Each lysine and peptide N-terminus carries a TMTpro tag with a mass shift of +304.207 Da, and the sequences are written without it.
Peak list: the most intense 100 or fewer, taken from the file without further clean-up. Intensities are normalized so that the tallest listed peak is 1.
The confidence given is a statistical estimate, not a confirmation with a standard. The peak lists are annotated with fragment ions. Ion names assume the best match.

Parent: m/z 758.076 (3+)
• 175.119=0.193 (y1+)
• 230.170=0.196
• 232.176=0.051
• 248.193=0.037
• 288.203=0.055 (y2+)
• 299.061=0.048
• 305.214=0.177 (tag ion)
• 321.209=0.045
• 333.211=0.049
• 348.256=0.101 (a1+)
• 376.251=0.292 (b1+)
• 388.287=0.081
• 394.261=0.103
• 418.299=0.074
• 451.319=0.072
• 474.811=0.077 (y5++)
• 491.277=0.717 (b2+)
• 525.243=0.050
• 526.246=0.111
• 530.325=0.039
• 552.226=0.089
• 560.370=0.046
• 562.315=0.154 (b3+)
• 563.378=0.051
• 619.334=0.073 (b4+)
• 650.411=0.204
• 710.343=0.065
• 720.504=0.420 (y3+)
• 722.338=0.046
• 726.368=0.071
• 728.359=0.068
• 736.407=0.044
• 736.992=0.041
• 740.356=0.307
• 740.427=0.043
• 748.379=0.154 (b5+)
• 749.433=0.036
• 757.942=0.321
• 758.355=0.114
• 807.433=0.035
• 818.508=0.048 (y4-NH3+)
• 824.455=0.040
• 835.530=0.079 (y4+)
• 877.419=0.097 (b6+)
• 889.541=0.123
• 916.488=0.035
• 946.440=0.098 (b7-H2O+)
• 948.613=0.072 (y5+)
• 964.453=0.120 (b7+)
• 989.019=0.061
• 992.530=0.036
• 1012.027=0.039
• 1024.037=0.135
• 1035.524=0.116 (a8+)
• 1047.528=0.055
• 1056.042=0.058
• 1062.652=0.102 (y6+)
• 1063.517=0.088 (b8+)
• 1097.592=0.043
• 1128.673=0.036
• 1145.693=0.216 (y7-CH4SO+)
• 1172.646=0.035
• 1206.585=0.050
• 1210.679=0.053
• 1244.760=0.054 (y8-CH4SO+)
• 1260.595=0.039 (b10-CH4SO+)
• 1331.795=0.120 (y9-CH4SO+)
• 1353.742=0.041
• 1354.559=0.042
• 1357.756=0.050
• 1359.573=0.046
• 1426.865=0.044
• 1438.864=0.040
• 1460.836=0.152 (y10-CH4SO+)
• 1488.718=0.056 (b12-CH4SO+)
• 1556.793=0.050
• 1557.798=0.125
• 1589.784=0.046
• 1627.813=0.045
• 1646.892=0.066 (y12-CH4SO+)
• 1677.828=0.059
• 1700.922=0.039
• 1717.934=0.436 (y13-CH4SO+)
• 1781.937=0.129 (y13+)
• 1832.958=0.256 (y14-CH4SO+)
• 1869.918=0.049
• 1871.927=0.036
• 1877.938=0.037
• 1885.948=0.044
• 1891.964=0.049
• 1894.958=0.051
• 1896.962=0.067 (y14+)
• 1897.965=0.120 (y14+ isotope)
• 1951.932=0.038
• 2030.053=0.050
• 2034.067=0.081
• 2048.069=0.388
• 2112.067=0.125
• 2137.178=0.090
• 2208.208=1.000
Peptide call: AN(deam)AGEESVM(ox)NLDKLR
ID confidence: 99%
Cleavages seen: 14 of 14
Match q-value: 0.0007
Protein: Succinate dehydrogenase [ubiquinone] flavoprotein subunit, mitochondrial (Sdha, Q8K2B3)
Protein positions: 486-500
Species: Mus musculus
Precursor neutral mass: 2271.206 Da

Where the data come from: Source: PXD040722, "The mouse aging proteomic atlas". This one is from Mus musculus. Conditions of this sample: strain: C57BL/6J; genotype: wild type; mixed in run: ages 6, 15, 24 and 30 months. Enzymatic digestion was performed using trypsin. Instrument | Orbitrap Fusion Lumos.